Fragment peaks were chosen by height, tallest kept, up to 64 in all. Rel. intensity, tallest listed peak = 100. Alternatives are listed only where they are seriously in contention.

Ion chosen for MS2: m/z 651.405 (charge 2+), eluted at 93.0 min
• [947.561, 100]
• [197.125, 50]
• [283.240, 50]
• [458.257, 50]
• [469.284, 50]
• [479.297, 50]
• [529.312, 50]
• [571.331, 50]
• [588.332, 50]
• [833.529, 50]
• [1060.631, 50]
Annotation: y_7 833.529, y_8 947.561, y_9 1060.631, b_4 469.284
Peptide: QLLNVLGIIYR
Posterior probability: 0.90
Modifications: none; Calculated monoisotopic mass: 1300.7867 Da; Explained intensity: 42%; Bonds covered: 3 of 10; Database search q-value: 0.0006; Neutral mass: 1300.795 Da

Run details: Sample from Chlamydomonas reinhardtii. Digested with trypsin. Instrument used: TripleTOF 5600.